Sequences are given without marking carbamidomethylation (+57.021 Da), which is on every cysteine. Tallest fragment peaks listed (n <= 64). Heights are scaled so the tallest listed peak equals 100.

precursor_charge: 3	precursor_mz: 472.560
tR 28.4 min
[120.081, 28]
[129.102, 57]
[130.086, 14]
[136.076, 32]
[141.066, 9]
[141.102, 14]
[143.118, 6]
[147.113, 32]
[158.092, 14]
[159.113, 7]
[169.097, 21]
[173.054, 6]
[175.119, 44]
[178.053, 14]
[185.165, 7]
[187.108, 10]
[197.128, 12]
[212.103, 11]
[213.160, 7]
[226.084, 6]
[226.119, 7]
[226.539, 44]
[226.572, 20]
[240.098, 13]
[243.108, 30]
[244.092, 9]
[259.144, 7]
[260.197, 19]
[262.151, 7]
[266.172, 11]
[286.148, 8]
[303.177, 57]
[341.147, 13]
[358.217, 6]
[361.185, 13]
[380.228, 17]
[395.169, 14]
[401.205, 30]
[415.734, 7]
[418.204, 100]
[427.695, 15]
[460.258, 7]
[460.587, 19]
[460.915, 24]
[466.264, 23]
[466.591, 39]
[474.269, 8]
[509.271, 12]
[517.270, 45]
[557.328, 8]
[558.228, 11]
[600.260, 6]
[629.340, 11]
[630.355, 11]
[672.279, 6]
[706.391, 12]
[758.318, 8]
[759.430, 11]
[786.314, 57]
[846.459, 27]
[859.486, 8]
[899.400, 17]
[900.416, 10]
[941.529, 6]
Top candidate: ADAHYGGNLVDGAR [near certain]
Elemental formula: C59H90N20O21 | Matched intensity: 38% | Bonds covered: 8 of 13 | Order not shown by the fragments: A1-H4, G12-A13
Peaks accounted for: immonium Y (136.076); y1-NH3 (158.092); y1 (175.119); b3-H2O (240.098); internal DGA (244.092); y3-NH3 (286.148); y3 (303.177); b4 (395.169); y4 (418.204); y5 (517.270); b5 (558.228); y6 (630.355); b7 (672.279); a8 (758.318); b8 (786.314); b9 (899.400)

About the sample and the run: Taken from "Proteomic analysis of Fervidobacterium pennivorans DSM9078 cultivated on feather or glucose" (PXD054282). Source organism: Fervidobacterium pennivorans DSM 9078. Experimental condition: strain: DSM 9078; genome: CP003260. Enzyme: trypsin. The instrument used was Orbitrap Exploris 480.